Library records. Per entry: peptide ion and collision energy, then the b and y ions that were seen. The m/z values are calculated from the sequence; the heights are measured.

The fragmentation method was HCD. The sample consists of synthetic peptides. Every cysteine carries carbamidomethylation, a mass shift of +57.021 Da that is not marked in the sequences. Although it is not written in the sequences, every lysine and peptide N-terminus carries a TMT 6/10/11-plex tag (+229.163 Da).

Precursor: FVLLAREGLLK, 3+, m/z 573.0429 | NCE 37
245.184|0.03 (y2++),
376.276|1.00 (y1),
377.239|0.52 (b1),
465.310|0.48 (b6++),
472.808|0.07 (y6++),
476.307|0.54 (b2),
489.360|0.98 (y2),
508.327|0.13 (y7++),
529.832|0.18 (b7++),
558.342|0.07 (b8++),
564.869|0.14 (y8++),
589.391|0.90 (b3),
602.444|0.22 (y3),
614.884|0.19 (b9++),
621.411|0.40 (y9++),
659.465|0.70 (y4),
670.945|0.77 (y10++),
702.475|0.71 (b4),
773.512|0.51 (b5),
788.508|0.66 (y5),
1015.646|0.05 (y7),
1128.730|0.04 (y8),
1228.761|0.02 (b9),
1341.846|0.04 (b10)

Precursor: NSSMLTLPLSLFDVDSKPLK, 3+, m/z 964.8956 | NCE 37
344.213|0.20 (b1),
376.276|0.73 (y1),
431.245|0.12 (b2),
472.339|0.10 (y4++),
489.360|0.10 (y2),
515.855|1.00 (y5++),
518.277|0.32 (b3),
573.368|0.12 (y6++),
586.413|1.00 (y3),
622.903|0.55 (y7++),
649.318|0.43 (b4),
680.416|0.10 (y8++),
753.950|0.12 (y9++),
762.402|0.55 (b5),
810.492|0.08 (y10++),
854.008|0.10 (y11++),
863.449|0.90 (b6),
976.534|0.83 (b7),
1015.619|0.15 (y14++),
1030.703|0.25 (y5),
1122.685|0.08 (y16++),
1145.729|0.22 (y6),
1154.137|0.10 (b17++),
1186.670|0.10 (b9),
1202.664|0.08 (b18++),
1244.798|0.05 (y7),
1273.702|0.10 (b10),
1359.825|0.15 (y8),
1506.893|0.12 (y9),
1917.146|0.08 (y13)

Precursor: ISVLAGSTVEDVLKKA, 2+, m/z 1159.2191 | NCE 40
343.254|0.60 (b1),
430.286|1.00 (b2),
447.313|0.25 (y2),
529.355|0.70 (b3),
642.439|0.60 (b4),
713.476|0.24 (b5),
770.497|0.14 (b6),
804.571|0.29 (y3),
857.529|0.13 (b7),
917.655|0.19 (y4),
1016.723|0.20 (y5),
1131.750|0.11 (y6),
1260.793|0.08 (y7),
1301.715|0.14 (b11),
1604.962|0.11 (y11)

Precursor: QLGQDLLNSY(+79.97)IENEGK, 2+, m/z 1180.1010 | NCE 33
358.229|0.73 (b1),
376.276|0.29 (y1),
433.297|0.63 (y2),
471.313|0.44 (b2),
528.334|0.17 (b3),
562.340|0.17 (y3),
656.393|0.27 (b4),
676.383|0.33 (y4),
771.420|1.00 (b5),
805.425|0.30 (y5),
884.504|0.32 (b6),
918.509|0.18 (y6),
997.588|0.34 (b7),
1111.631|0.25 (b8),
1161.539|0.10 (y7),
1198.663|0.09 (b9),
1248.571|0.17 (y8),
1362.614|0.20 (y9),
1441.693|0.04 (b10),
1475.698|0.13 (y10),
1554.777|0.08 (b11),
1588.782|0.18 (y11),
1683.819|0.05 (b12),
1703.809|0.08 (y12),
1797.862|0.04 (b13),
1888.889|0.07 (y14)

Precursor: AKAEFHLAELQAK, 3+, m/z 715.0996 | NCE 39
301.207|0.14 (b1),
329.736|0.05 (b2++),
365.255|0.12 (b3++),
376.276|0.58 (y1),
429.776|1.00 (b4++),
447.313|0.47 (y2),
503.310|0.51 (b5++),
571.840|0.74 (b6++),
575.371|0.27 (y3),
628.382|0.20 (b7++),
658.465|0.19 (b2),
663.900|0.11 (b8++),
688.456|0.21 (y4),
728.422|0.08 (b9++),
729.502|0.14 (b3),
817.498|0.14 (y5),
858.545|0.46 (b4),
888.535|0.17 (y6),
1001.619|0.09 (y7),
1005.613|0.27 (b5),
1142.672|0.10 (b6)

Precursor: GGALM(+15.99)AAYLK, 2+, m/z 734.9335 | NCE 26
344.213|0.14 (b2),
376.276|1.00 (y1),
415.250|0.42 (b3),
489.360|0.35 (y2),
528.334|0.40 (b4),
652.423|0.59 (y3),
675.370|0.18 (b5),
723.460|0.27 (y4),
746.407|0.15 (b6),
794.497|0.47 (y5),
817.444|0.33 (b7),
941.533|0.22 (y6),
980.507|0.30 (b8),
1093.591|0.34 (b9),
1182.675|0.13 (y9)

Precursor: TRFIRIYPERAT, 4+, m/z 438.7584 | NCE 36
120.066|0.16 (y1),
191.103|0.05 (y2),
244.163|0.26 (b2++),
287.153|0.21 (y5++),
301.862|0.34 (b5+++),
317.697|0.05 (b3++),
331.218|0.06 (b1),
339.557|0.05 (b6+++),
347.204|0.12 (y3),
374.239|0.17 (b4++),
393.911|0.19 (b7+++),
426.262|0.10 (b8+++),
452.290|0.13 (b5++),
469.277|0.45 (b9+++),
476.246|0.22 (y4),
487.319|0.12 (b2),
503.277|0.03 (y8++),
559.819|0.08 (y9++),
573.299|1.00 (y5),
590.364|0.03 (b7++),
633.354|0.16 (y10++),
703.411|0.13 (b9++),
736.362|0.10 (y6),
849.446|0.05 (y7)